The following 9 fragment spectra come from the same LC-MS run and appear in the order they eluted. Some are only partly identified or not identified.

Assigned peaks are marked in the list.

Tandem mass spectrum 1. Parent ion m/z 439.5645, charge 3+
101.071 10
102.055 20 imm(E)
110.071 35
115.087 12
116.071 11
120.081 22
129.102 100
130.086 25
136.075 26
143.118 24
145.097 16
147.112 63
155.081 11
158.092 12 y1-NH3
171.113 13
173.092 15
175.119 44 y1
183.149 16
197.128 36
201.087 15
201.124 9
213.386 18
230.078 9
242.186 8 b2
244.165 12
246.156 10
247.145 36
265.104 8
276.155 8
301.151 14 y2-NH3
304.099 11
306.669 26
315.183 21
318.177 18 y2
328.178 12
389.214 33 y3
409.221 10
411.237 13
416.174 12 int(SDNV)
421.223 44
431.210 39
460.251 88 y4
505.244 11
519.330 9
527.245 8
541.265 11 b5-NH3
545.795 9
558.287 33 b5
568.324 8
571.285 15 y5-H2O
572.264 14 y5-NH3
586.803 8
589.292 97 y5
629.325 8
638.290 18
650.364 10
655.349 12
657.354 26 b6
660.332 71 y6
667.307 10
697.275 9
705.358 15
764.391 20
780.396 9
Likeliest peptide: IKSDNVAEAAE[Methyl]R (90%)

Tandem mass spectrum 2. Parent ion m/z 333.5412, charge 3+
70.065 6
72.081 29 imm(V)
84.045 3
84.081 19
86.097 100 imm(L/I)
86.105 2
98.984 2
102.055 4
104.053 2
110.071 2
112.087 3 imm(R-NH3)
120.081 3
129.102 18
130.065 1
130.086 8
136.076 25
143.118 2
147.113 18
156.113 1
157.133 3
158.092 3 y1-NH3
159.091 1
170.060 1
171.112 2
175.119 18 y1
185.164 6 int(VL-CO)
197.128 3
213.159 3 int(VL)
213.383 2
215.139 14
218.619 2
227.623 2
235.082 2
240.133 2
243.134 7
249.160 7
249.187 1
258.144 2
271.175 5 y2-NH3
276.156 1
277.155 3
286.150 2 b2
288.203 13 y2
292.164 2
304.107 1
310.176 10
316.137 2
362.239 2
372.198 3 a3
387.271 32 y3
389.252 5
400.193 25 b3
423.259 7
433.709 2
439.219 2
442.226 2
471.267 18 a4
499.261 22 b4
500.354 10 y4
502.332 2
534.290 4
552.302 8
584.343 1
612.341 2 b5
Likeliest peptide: RD[Methyl]NVLVIR (60%); or R[Methyl]DNVLVIR (25%)

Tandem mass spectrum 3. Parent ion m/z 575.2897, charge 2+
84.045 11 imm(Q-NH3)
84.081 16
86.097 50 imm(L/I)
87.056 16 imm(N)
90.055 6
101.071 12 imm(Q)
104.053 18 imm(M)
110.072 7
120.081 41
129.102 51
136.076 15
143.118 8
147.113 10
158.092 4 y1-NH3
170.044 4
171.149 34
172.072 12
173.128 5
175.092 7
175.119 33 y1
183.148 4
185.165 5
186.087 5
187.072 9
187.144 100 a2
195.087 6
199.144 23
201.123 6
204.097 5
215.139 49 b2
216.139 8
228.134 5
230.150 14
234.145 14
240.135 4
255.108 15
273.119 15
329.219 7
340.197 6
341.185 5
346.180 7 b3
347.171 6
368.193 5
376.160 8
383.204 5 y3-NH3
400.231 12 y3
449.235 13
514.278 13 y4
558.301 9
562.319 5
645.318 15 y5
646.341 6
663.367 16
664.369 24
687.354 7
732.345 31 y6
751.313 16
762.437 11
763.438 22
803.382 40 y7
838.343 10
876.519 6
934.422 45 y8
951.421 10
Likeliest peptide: TLMASMNPQR with an M+1 precursor (90%)

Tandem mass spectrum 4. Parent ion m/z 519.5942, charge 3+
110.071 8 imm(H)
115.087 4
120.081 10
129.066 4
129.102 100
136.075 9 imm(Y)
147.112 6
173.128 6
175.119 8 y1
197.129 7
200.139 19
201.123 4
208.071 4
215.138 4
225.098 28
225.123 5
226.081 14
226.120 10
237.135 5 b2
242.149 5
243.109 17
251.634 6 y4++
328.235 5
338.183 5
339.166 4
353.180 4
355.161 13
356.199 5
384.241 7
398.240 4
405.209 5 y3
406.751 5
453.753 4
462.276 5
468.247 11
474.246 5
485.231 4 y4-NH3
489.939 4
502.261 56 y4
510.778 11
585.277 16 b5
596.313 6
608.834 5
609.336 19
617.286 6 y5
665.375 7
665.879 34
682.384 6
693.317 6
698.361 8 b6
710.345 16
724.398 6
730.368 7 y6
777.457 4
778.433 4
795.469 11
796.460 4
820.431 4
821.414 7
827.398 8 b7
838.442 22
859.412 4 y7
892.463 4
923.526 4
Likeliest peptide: VHGYQIEIDPSE[Methyl]R (85%)

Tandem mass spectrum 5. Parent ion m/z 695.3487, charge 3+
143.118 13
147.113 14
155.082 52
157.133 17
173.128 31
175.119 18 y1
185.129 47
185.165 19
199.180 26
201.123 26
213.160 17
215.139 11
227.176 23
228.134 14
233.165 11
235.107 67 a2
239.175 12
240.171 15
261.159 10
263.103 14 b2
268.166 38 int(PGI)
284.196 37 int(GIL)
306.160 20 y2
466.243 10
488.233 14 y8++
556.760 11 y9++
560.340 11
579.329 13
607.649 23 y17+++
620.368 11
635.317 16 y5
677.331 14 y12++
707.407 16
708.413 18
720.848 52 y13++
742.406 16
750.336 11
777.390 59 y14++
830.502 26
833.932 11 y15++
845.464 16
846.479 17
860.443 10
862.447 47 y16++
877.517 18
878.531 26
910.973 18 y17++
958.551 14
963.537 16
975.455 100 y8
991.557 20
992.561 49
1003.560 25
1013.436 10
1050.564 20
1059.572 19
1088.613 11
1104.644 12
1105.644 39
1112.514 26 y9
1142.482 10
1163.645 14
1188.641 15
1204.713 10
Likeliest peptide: DFPGILSAGLHPENLSEMR with an M+1 precursor (99%)

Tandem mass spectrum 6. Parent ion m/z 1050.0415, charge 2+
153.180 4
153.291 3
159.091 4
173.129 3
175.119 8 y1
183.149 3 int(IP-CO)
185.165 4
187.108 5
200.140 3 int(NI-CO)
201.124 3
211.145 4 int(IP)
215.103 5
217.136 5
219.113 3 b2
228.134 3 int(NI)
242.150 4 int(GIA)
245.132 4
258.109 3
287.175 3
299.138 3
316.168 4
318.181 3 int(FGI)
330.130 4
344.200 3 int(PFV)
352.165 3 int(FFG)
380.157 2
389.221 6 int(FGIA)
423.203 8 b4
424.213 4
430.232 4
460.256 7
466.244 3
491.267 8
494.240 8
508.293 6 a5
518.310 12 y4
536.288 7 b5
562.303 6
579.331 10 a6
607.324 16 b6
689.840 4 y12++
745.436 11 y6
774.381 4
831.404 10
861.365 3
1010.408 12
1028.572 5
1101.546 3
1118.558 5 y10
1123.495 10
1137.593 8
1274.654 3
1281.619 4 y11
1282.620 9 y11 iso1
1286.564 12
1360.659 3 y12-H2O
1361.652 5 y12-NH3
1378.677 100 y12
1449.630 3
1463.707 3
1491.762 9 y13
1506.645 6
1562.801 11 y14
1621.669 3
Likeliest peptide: AFFGIAIPYGNSDNIPFVR with an M+1 precursor (99%)

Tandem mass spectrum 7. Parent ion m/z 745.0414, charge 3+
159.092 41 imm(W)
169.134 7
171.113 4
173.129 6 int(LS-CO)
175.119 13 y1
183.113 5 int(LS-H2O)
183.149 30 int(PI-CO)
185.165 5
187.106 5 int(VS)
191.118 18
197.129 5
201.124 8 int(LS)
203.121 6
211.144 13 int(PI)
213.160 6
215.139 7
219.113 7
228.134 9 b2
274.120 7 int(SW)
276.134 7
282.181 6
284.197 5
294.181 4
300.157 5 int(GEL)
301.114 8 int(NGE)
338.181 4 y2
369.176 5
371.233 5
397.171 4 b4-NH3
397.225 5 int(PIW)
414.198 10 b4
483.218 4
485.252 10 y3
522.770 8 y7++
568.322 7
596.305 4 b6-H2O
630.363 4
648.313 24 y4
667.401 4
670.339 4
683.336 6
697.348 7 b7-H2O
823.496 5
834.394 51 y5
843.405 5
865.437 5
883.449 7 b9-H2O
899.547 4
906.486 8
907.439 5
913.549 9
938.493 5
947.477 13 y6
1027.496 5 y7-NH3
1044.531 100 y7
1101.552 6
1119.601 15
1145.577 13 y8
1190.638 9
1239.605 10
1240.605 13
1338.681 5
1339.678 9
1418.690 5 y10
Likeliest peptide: INGELSTVSWTPIWYFYR with an M+1 precursor (99%)

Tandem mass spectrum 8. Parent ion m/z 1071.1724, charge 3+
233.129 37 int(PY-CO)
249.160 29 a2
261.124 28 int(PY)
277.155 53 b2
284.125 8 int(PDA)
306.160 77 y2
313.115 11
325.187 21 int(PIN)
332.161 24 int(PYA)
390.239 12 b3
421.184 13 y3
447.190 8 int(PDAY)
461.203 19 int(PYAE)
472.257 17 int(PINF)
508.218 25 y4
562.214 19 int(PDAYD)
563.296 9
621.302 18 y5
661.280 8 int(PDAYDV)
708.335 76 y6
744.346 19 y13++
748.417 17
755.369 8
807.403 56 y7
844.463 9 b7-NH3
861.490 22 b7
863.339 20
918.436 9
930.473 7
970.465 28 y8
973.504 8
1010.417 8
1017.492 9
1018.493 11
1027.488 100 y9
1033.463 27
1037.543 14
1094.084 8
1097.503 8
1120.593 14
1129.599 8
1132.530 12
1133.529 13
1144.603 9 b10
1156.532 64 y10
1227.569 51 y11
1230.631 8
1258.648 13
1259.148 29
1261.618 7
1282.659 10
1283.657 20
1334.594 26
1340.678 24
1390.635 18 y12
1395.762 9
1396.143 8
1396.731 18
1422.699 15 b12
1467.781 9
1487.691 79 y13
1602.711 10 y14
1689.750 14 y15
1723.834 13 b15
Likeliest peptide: YIIPINFPDAYDVSDPYAEGYVSLSDMR with an M+1 precursor (99%)

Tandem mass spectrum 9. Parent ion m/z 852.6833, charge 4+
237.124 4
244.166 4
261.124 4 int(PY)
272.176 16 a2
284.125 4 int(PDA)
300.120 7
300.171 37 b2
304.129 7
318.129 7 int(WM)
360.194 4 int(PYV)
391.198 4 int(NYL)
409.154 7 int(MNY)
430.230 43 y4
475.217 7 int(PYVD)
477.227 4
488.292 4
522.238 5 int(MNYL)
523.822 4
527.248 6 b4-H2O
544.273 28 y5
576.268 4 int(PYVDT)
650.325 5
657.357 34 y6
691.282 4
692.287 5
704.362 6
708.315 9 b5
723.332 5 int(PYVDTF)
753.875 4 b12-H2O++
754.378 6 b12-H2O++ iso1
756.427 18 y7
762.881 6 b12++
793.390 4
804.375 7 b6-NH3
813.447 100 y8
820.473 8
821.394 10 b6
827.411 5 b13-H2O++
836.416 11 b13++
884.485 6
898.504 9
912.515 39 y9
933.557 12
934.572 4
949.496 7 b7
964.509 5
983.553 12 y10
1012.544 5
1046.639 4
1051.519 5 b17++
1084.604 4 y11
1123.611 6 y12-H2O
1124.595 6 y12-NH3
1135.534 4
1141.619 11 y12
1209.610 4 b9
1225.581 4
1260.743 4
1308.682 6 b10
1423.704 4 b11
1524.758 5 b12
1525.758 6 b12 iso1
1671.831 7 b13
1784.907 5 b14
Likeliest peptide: LWMNYLKPYVDTFITDTYGTAVGVINPDAK with an M+2 precursor (98%)

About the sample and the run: Origin (species): Maribacter sp. MAR_2009_72. Conditions of this sample: strain: MAR_2009_72 (DSM 29384); material: cells; medium: HaHa_100V with 0.3 g/L casamino acids; treatment: galactose; dose: 2 g/L; time: harvest at OD600 0.25. Digestion protease: trypsin. How were the spectra acquired? On Q Exactive HF, using HCD.